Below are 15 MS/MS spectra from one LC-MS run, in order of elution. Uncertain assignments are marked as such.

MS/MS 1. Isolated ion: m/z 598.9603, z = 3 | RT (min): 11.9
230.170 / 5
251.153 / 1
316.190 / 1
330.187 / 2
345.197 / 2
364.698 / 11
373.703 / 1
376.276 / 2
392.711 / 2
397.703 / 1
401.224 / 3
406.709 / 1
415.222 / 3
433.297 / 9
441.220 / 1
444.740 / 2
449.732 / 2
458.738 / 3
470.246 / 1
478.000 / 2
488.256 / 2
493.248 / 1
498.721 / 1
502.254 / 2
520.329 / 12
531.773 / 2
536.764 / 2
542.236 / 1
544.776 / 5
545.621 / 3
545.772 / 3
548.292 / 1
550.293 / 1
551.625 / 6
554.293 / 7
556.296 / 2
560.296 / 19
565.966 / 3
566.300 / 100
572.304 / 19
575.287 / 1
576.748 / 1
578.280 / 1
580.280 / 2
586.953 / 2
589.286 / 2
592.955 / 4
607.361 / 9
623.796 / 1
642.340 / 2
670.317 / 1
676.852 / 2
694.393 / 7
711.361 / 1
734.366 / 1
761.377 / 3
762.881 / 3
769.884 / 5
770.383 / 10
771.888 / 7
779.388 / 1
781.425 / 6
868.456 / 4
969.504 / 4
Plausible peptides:
* (tmt)-N(deam)RT(ph)GSTSSSSSGK(tmt) | 0.90
Backbone bonds with an ion: 10 of 12; Organism: Mus musculus; Residues whose order the peaks leave open: T3-S5
Marked peaks: 376.276 = y1, 433.297 = y2, 520.329 = y3, 607.361 = y4, 694.393 = y5, 781.425 = y6, 868.456 = y7, 969.504 = y8, 345.197 = b1, 251.153 = b2++, 676.852 = y12-H3PO4++, 364.698 = b5-H3PO4++, 415.222 = b6-H3PO4++, 458.738 = b7-H3PO4++, 498.721 = b7-H2O++, 502.254 = b8-H3PO4++, 542.236 = b8-H2O++, 545.772 = b9-H3PO4++, 589.286 = b10-H3PO4++, 566.300 = precursor-H3PO4+++, 592.955 = precursor-H2O+++, 230.170 = intact tag

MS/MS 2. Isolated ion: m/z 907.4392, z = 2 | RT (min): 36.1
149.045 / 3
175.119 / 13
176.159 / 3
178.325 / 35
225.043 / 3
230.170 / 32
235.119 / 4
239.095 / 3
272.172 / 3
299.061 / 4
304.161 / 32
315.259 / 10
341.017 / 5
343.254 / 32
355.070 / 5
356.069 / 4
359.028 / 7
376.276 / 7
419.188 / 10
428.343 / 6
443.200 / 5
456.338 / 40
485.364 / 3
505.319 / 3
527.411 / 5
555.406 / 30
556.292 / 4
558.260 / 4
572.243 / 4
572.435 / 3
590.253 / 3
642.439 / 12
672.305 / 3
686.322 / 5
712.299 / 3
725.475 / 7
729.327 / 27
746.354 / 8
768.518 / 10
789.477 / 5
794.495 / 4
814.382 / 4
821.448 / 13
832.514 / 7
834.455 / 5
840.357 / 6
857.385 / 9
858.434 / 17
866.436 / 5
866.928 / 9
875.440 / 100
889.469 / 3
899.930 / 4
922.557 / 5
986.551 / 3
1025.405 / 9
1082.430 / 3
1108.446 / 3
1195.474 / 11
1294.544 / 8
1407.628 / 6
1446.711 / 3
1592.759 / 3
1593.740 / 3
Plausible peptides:
* (tmt)-LLVSM(ox)C(mmts)QGNRDER picked at isotope +2 | 0.95
Backbone bonds with an ion: 9 of 12; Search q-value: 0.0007; Organism: Mus musculus; Residues whose order the peaks leave open: C6-Q7, G8-R10
Marked peaks: 175.119 = y1, 304.161 = y2, 419.188 = y3, 746.354 = y6, 343.254 = b1, 456.338 = b2, 555.406 = b3, 642.439 = b4, 789.477 = b5, 558.260 = y4-NH3, 672.305 = y5-NH3, 729.327 = y6-NH3, 857.385 = y7-NH3, 725.475 = b5-CH4SO, 315.259 = a1, 428.343 = a2, 527.411 = a3, 443.200 = internal GNRD, 230.170 = intact tag

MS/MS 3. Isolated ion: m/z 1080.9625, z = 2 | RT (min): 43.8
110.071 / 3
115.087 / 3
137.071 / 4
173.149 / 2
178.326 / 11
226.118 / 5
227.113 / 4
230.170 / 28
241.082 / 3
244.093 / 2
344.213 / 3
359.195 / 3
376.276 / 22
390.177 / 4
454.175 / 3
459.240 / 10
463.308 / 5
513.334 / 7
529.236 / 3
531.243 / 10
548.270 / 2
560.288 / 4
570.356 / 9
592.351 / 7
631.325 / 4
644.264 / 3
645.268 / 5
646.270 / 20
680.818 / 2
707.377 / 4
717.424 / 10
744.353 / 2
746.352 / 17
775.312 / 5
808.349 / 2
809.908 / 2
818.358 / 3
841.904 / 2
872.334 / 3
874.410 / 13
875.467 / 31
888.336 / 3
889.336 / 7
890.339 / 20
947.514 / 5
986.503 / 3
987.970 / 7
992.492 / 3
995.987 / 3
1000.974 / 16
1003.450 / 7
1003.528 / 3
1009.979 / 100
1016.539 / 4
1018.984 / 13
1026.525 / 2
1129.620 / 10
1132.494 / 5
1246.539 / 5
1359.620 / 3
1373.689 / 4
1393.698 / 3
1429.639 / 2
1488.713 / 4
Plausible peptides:
* (tmt)-NDTADQEENLS(ph)LPQM(ox)M | 0.80
Marked peaks: 344.213 = b1, 459.240 = b2, 560.288 = b3, 631.325 = b4, 746.352 = b5, 874.410 = b6, 1003.450 = b7, 1132.494 = b8, 1246.539 = b9, 1359.620 = b10, 230.170 = intact tag

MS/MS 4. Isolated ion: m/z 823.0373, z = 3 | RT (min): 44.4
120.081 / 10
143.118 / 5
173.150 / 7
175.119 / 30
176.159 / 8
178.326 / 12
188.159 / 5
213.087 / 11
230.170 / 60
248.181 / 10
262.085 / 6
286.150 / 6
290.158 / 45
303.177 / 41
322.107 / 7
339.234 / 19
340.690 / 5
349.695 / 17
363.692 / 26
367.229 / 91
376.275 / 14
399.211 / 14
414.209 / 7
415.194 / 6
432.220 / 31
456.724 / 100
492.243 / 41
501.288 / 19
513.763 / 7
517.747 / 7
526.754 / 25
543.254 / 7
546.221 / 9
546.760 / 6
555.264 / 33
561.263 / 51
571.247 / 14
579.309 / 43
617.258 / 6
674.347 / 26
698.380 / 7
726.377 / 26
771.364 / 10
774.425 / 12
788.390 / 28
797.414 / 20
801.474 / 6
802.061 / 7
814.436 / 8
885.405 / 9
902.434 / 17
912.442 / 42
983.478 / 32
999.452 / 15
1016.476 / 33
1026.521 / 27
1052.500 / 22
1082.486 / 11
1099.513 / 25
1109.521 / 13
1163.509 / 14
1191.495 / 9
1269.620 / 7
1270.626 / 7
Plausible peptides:
* (tmt)-HPDFADAC(mmts)GLM(ox)NNNIEEQR picked at isotope +2 | 0.99
Backbone bonds with an ion: 15 of 18; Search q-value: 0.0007; Organism: Mus musculus; Residues whose order the peaks leave open: P2-D3, C8-L10
Marked peaks: 175.119 = y1, 303.177 = y2, 432.220 = y3, 561.263 = y4, 674.347 = y5, 788.390 = y6, 902.434 = y7, 1016.476 = y8, 1163.509 = y9, 367.229 = b1, 579.309 = b3, 290.158 = b3++, 726.377 = b4, 363.692 = b4++, 797.414 = b5, 399.211 = b5++, 912.442 = b6, 456.724 = b6++, 983.478 = b7, 492.243 = b7++, 286.150 = y2-NH3, 414.209 = y3-H2O, 415.194 = y3-NH3, 543.254 = y4-H2O, 771.364 = y6-NH3, 885.405 = y7-NH3, 999.452 = y8-NH3, 1099.513 = y9-CH4SO, 1269.620 = y11-CH4SO, 339.234 = a1, 698.380 = a4, 213.087 = internal PD, 262.085 = internal M(ox)N, 546.221 = internal PDFAD, 617.258 = internal PDFADA, 120.081 = imm F, 230.170 = intact tag, 1270.626 = y11-CH4SO 13C

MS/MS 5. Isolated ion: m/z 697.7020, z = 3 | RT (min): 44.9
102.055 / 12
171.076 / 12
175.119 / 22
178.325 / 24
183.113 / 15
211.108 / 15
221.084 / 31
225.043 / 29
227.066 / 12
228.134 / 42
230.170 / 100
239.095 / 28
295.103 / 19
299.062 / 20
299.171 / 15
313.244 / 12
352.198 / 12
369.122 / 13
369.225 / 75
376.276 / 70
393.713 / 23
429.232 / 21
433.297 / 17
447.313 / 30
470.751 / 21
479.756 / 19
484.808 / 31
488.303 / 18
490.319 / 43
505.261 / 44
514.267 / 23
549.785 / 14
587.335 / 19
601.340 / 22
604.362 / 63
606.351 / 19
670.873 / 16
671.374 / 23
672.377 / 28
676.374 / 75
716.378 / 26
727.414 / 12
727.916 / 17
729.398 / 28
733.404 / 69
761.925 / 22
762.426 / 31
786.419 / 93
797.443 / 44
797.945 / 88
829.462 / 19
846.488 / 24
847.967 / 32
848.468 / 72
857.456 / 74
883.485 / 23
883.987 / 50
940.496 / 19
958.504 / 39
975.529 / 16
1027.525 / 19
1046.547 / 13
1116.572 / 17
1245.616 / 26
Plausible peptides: unknown

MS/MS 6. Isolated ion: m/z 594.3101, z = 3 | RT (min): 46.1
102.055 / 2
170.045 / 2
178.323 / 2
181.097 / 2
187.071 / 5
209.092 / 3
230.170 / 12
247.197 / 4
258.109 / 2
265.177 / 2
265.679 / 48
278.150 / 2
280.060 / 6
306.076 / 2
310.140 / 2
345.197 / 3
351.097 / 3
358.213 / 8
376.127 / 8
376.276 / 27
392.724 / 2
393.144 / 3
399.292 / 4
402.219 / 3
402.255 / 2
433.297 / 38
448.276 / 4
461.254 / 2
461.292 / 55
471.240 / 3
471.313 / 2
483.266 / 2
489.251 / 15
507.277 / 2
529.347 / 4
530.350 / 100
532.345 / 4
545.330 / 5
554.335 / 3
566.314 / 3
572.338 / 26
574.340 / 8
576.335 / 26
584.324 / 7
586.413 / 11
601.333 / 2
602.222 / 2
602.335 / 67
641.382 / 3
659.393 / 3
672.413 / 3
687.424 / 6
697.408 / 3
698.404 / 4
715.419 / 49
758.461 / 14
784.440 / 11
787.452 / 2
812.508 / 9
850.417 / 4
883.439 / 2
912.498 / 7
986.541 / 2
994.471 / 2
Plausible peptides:
* (tmt)-DGSLIC(triox)QAGEPGK(tmt) | 0.85
Backbone bonds with an ion: 10 of 12; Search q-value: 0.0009; Organism: Mus musculus; Residues whose order the peaks leave open: C6-Q7, A8-G9
Marked peaks: 376.276 = y1, 433.297 = y2, 530.350 = y3, 265.679 = y3++, 659.393 = y4, 787.452 = y6, 345.197 = b1, 402.219 = b2, 489.251 = b3, 602.335 = b4, 715.419 = b5, 994.471 = b7, 641.382 = y4-H2O, 698.404 = y5-H2O, 471.240 = b3-H2O, 584.324 = b4-H2O, 697.408 = b5-H2O, 461.254 = a3, 574.340 = a4, 687.424 = a5, 187.071 = internal GE, 258.109 = internal AGE, 280.060 = internal C(triox)Q, 351.097 = internal C(triox)QA, 393.144 = internal IC(triox)Q, 102.055 = imm E, 230.170 = intact tag

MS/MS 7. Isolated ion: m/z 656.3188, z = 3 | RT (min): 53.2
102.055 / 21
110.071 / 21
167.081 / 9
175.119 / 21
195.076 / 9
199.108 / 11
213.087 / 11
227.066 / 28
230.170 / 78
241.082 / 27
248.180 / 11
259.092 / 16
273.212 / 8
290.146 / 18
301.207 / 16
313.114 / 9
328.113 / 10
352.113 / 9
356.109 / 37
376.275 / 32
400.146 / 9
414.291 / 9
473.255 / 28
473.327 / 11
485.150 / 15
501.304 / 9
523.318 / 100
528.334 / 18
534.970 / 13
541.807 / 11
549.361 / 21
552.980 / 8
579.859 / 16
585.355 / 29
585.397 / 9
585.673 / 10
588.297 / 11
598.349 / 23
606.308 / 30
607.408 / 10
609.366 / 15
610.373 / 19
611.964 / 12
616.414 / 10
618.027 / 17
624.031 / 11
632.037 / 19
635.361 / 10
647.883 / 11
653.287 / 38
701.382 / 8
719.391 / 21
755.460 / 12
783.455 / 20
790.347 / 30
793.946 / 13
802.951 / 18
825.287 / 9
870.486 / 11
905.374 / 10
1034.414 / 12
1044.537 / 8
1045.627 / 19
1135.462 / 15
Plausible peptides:
* (tmt)-ASW(diox)ILTEDHSFEDR | 0.90
Backbone bonds with an ion: 10 of 13; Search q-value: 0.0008; Organism: Mus musculus; Residues whose order the peaks leave open: S2-W3, S10-E12
Marked peaks: 175.119 = y1, 290.146 = y2, 653.287 = y5, 790.347 = y6, 905.374 = y7, 1034.414 = y8, 1135.462 = y9, 301.207 = b1, 606.308 = b3, 719.391 = b4, 588.297 = b3-H2O, 701.382 = b4-H2O, 273.212 = a1, 102.055 = imm E, 110.071 = imm H, 230.170 = intact tag

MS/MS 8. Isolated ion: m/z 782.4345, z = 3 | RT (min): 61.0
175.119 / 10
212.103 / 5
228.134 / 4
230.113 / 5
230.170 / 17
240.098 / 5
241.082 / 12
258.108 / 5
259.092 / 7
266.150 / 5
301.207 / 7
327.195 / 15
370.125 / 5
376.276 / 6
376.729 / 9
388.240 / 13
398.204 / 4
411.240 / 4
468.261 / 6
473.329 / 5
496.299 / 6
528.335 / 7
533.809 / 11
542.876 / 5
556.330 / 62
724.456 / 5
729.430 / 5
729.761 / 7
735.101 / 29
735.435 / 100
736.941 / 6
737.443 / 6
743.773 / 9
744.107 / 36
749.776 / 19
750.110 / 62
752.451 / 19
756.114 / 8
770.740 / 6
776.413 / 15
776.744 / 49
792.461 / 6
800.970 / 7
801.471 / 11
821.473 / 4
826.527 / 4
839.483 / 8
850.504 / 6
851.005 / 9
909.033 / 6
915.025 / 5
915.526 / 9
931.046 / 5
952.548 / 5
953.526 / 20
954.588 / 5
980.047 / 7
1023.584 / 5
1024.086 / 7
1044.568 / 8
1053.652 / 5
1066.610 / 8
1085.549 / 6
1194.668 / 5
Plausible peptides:
* (tmt)-ASPAPVSNLQVQVLTS(ph)LRR | 0.65
* (tmt)-ASPAPVSNLQVQVLT(ph)SLRR | 0.30
The fragments leave the site open.
Marked peaks (first sequence): 175.119 = y1, 301.207 = b1, 388.240 = b2, 556.330 = b4, 752.451 = b6, 839.483 = b7, 953.526 = b8, 1066.610 = b9, 1194.668 = b10, 826.527 = y7-H3PO4, 954.588 = y8-H3PO4, 1053.652 = y9-H3PO4, 821.473 = b7-H2O, 528.335 = a4, 724.456 = a6, 749.776 = precursor-H3PO4+++, 266.150 = internal PAP, 398.204 = internal PVSN, 230.170 = intact tag

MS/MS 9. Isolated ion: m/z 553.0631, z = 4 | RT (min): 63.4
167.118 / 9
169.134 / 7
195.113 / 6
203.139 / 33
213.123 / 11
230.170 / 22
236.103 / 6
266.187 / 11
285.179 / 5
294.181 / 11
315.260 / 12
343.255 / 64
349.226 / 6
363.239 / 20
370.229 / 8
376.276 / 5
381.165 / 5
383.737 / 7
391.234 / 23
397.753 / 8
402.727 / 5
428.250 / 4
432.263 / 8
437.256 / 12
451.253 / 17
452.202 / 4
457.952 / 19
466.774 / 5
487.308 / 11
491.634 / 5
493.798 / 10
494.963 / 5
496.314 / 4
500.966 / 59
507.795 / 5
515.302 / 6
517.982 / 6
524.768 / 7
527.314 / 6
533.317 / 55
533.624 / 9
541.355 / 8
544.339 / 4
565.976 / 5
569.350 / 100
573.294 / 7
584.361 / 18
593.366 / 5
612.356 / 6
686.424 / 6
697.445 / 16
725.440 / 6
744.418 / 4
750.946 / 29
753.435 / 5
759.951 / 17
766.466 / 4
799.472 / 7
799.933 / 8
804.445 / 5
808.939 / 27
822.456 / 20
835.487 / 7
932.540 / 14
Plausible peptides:
* (tmt)-IPEPSS(ph)PIK(tmt)EPPPVLA | 0.95
Backbone bonds with an ion: 7 of 15; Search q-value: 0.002; Organism: Mus musculus; Residues whose order the peaks leave open: P2-E3, P4-S5, S6-K9, P12-V14, L15-A16
Marked peaks: 203.139 = y2, 496.314 = y5, 593.366 = y6, 343.255 = b1, 569.350 = b3, 753.435 = b5, 744.418 = b9++, 808.939 = b10++, 822.456 = b6-H3PO4, 759.951 = b10-H3PO4++, 799.933 = b10-H2O++, 315.260 = a1, 541.355 = a3, 725.440 = a5, 294.181 = internal PPV, 391.234 = internal PPPV, 584.361 = internal K(tmt)EP, 697.445 = internal PIK(tmt)E, 230.170 = intact tag

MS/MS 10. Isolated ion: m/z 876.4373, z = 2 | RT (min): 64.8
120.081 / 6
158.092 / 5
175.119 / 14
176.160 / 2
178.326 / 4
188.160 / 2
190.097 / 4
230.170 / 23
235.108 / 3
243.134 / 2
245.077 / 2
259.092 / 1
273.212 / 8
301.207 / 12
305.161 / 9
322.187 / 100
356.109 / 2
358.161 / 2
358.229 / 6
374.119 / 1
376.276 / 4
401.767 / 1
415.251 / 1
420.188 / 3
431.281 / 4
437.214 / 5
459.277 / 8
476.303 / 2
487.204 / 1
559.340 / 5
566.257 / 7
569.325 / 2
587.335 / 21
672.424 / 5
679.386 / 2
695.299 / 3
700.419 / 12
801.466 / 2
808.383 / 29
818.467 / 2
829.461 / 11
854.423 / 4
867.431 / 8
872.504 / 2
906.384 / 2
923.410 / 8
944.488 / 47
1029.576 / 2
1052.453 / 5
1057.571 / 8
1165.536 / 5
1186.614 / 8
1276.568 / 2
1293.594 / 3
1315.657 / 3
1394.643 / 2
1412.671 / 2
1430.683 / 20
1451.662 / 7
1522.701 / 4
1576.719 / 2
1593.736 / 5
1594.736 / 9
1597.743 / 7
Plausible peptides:
* (tmt)-AGTQIEN(deam)IEEDFR | 0.99
Backbone bonds with an ion: 12 of 12; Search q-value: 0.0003; Residues whose order the peaks leave open: none
Marked peaks: 175.119 = y1, 322.187 = y2, 437.214 = y3, 566.257 = y4, 695.299 = y5, 808.383 = y6, 923.410 = y7, 1052.453 = y8, 1165.536 = y9, 1293.594 = y10, 1394.643 = y11, 1451.662 = y12, 301.207 = b1, 358.229 = b2, 459.277 = b3, 587.335 = b4, 700.419 = b5, 829.461 = b6, 944.488 = b7, 1057.571 = b8, 1186.614 = b9, 1315.657 = b10, 1430.683 = b11, 158.092 = y1-NH3, 305.161 = y2-NH3, 420.188 = y3-NH3, 906.384 = y7-NH3, 1276.568 = y10-NH3, 569.325 = b4-H2O, 1412.671 = b11-H2O, 273.212 = a1, 431.281 = a3, 559.340 = a4, 672.424 = a5, 801.466 = a6, 1029.576 = a8, 867.431 = precursor-H2O++, 243.134 = internal IE, 245.077 = internal EN(deam), 259.092 = internal EE, 356.109 = internal EED-H2O, 358.161 = internal IEN(deam), 374.119 = internal EED, 487.204 = internal EN(deam)IE, 120.081 = imm F, 230.170 = intact tag

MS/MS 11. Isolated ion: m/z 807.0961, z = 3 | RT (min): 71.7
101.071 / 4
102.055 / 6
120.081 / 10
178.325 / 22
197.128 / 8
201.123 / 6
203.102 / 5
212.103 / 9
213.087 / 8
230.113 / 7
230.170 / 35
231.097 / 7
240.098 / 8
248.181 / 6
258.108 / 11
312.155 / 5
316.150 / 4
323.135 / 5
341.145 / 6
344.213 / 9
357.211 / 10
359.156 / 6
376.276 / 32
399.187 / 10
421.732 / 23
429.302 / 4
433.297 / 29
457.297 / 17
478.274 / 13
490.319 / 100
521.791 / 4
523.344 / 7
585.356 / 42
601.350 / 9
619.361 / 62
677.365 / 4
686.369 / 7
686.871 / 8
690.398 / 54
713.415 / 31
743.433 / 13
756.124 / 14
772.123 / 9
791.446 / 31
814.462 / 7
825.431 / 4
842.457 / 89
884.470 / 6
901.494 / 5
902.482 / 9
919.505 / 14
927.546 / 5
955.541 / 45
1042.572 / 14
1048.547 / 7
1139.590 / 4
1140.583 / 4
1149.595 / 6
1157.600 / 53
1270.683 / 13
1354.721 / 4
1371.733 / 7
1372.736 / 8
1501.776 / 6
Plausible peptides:
* (tmt)-NLQQEISDLTEQTAEGGK(tmt) | 0.75
Marked peaks: 376.276 = y1, 433.297 = y2, 490.319 = y3, 619.361 = y4, 690.398 = y5, 791.446 = y6, 919.505 = y7, 1048.547 = y8, 1149.595 = y9, 344.213 = b1, 457.297 = b2, 585.356 = b3, 713.415 = b4, 842.457 = b5, 955.541 = b6, 1042.572 = b7, 1157.600 = b8, 1270.683 = b9, 1371.733 = b10, 601.350 = y4-H2O, 901.494 = y7-H2O, 902.482 = y7-NH3, 825.431 = b5-NH3, 1139.590 = b8-H2O, 1140.583 = b8-NH3, 429.302 = a2, 814.462 = a5, 927.546 = a6, 201.123 = internal IS, 203.102 = internal TE-CO, 212.103 = internal QT-H2O, 213.087 = internal TE-H2O, 230.113 = internal QT, 231.097 = internal TE, 240.098 = internal QE-H2O, 258.108 = internal QE, 316.150 = internal ISD, 341.145 = internal TEQ-H2O, 359.156 = internal TEQ, 101.071 = imm Q, 102.055 = imm E, 230.170 = intact tag, 1372.736 = b10 13C

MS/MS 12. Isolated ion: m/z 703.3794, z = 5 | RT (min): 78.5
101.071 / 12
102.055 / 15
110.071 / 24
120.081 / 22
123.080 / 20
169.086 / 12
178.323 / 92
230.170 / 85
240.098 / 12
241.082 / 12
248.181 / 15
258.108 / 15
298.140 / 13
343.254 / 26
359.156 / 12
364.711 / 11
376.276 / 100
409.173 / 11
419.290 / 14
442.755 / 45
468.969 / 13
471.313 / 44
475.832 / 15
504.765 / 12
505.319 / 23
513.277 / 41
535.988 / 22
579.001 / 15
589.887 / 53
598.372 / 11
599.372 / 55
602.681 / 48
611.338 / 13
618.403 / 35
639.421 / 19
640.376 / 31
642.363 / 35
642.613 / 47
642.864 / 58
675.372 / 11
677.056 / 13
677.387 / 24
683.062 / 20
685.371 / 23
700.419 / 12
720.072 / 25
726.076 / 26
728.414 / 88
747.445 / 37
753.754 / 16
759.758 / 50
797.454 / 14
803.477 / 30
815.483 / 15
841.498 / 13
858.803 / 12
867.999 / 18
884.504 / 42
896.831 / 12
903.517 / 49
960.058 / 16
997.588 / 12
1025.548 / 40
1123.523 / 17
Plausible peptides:
* (tmt)-LQQEIS(ph)DLTEQIAEGGK(tmt)HIHELEK(tmt) | 0.99
Backbone bonds with an ion: 19 of 23; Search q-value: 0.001; Residues whose order the peaks leave open: S6-D7, G15-H18
Marked peaks: 376.276 = y1, 505.319 = y2, 618.403 = y3, 747.445 = y4, 884.504 = y5, 442.755 = y5++, 997.588 = y6, 803.477 = y10++, 535.988 = y10+++, 867.999 = y11++, 579.001 = y11+++, 903.517 = y12++, 602.681 = y12+++, 960.058 = y13++, 640.376 = y13+++, 683.062 = y14+++, 726.076 = y15+++, 759.758 = y16+++, 797.454 = y17+++, 343.254 = b1, 471.313 = b2, 599.372 = b3, 728.414 = b4, 841.498 = b5, 1123.523 = b7, 1025.548 = b7-H3PO4, 700.419 = a4, 240.098 = internal QE-H2O, 258.108 = internal QE, 359.156 = internal TEQ, 101.071 = imm Q, 102.055 = imm E, 110.071 = imm H, 230.170 = intact tag

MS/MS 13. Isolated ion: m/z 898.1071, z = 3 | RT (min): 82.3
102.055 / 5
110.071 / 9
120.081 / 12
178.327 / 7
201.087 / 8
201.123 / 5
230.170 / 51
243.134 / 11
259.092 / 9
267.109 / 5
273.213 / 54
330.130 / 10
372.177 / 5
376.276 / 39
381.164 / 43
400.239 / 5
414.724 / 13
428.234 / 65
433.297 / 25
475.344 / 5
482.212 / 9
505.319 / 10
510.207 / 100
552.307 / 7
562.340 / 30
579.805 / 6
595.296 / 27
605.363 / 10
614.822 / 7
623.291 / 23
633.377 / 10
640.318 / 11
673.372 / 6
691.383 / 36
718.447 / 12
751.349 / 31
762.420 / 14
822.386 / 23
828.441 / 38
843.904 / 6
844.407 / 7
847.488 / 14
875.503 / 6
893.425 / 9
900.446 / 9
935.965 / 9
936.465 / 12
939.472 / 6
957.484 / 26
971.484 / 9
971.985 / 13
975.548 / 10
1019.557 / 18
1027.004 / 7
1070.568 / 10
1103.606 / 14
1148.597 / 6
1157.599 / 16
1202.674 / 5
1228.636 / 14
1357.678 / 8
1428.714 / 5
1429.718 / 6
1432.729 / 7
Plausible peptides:
* (tmt)-C(triox)ELQAALEEAEASLEHEEGK(tmt) | 0.45
* (tmt)-C(triox)EIQAALEEAEASLEHEEGK(tmt) | 0.45
The I/L forms fit the peaks equally well.
Marked peaks (first sequence): 376.276 = y1, 433.297 = y2, 562.340 = y3, 691.383 = y4, 828.441 = y5, 414.724 = y5++, 957.484 = y6, 1070.568 = y7, 1157.599 = y8, 1228.636 = y9, 614.822 = y9++, 1357.678 = y10, 1428.714 = y11, 843.904 = y13++, 900.446 = y14++, 935.965 = y15++, 971.484 = y16++, 381.164 = b1, 510.207 = b2, 623.291 = b3, 751.349 = b4, 822.386 = b5, 893.425 = b6, 673.372 = y4-H2O, 939.472 = y6-H2O, 1027.004 = y17-NH3++, 482.212 = a2, 595.296 = a3, 201.087 = internal EA, 201.123 = internal SL, 243.134 = internal EL, 259.092 = internal EE, 267.109 = internal EH, 330.130 = internal EEA, 372.177 = internal LEE, 102.055 = imm E, 110.071 = imm H, 230.170 = intact tag, 844.407 = y13++ 13C, 936.465 = y15++ 13C, 971.985 = y16++ 13C, 1429.718 = y11 13C

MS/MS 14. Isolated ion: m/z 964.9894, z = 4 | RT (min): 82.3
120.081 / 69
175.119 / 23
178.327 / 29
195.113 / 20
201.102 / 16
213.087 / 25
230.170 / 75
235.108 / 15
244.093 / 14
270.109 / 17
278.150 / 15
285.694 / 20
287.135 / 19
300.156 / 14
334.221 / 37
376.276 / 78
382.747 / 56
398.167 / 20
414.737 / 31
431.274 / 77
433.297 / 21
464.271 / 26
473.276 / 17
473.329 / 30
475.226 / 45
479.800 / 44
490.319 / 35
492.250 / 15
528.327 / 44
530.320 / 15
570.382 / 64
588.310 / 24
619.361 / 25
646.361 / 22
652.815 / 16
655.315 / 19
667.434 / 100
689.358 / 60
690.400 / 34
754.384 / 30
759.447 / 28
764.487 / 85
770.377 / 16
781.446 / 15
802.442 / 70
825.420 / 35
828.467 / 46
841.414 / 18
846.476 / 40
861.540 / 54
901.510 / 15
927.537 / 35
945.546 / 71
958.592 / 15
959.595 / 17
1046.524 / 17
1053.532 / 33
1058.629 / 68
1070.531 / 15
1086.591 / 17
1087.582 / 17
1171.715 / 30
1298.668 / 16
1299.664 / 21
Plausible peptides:
* (tmt)-VMT(ph)TLSVLLGVDLGSMDEEEEAATPPPPPPPK(tmt) picked at isotope +1 | 0.35
* (tmt)-VMTT(ph)LSVLLGVDLGSMDEEEEAATPPPPPPPK(tmt) picked at isotope +1 | 0.35
* (tmt)-VMTTLS(ph)VLLGVDLGSMDEEEEAATPPPPPPPK(tmt) picked at isotope +1 | 0.20
The fragments leave the site open.
Organism: Mus musculus
Marked peaks (first sequence): 376.276 = y1, 473.329 = y2, 570.382 = y3, 285.694 = y3++, 667.434 = y4, 334.221 = y4++, 764.487 = y5, 382.747 = y5++, 861.540 = y6, 431.274 = y6++, 958.592 = y7, 479.800 = y7++, 528.327 = y8++, 230.170 = intact tag, 959.595 = y7 13C

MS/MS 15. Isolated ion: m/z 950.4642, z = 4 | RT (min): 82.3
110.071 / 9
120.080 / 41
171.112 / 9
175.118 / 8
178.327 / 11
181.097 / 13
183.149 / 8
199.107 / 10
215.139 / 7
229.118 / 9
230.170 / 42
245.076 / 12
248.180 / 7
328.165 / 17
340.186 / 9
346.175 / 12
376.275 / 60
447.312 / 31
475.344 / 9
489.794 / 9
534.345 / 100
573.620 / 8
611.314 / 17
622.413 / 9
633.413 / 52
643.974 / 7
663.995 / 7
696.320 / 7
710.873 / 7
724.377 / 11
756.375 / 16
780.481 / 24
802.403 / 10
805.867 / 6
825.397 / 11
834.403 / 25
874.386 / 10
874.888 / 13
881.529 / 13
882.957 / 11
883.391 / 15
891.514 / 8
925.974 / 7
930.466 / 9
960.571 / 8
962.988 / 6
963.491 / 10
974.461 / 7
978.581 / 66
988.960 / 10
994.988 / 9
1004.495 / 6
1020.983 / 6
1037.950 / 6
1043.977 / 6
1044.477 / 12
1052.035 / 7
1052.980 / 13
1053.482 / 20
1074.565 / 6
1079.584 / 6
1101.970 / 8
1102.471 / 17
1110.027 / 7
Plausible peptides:
* (tmt)-M(ox)K(tmt)ESETFS(ph)DSS(ph)PIEIIDEFPTFVSAK(tmt) picked at isotope +1 | 0.35
* (tmt)-M(ox)K(tmt)ESET(ph)FSDSS(ph)PIEIIDEFPTFVSAK(tmt) picked at isotope +1 | 0.25
* (tmt)-M(ox)K(tmt)ESETFS(ph)DS(ph)SPIEIIDEFPTFVSAK(tmt) picked at isotope +1 | 0.10
* (tmt)-M(ox)K(tmt)ESET(ph)FSDS(ph)SPIEIIDEFPTFVSAK(tmt) picked at isotope +1 | 0.05
The fragments leave the site open.
Marked peaks (first sequence): 376.275 = y1, 447.312 = y2, 534.345 = y3, 633.413 = y4, 780.481 = y5, 881.529 = y6, 978.581 = y7, 489.794 = y7++, 1079.584 = b5, 1101.970 = b14++, 960.571 = y7-H2O, 756.375 = b9-H3PO4++, 883.391 = b11-H3PO4++, 1052.980 = b14-H3PO4++, 171.112 = internal PT-CO, 181.097 = internal PT-H2O, 199.107 = internal PT, 229.118 = internal ID, 245.076 = internal DE, 328.165 = internal FPT-H2O, 340.186 = internal PIE, 346.175 = internal FPT, 120.080 = imm F, 230.170 = intact tag, 1053.482 = b14-H3PO4++ 13C, 1102.471 = b14++ 13C

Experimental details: The sample analysed here came from Mus musculus. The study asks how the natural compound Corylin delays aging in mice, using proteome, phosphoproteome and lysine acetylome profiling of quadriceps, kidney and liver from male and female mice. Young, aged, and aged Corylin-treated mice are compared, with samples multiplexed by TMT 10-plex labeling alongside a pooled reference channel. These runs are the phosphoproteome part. Sample conditions: strain: C57BL/6J; material: quadriceps muscle; extract: TiO2 phosphopeptide enrichment (acetyl-lysine flow-through); sex: male; mixed groups: young, aged, aged + Corylin, pooled reference. The digestion used trypsin. MS/MS acquired on Orbitrap Fusion Lumos.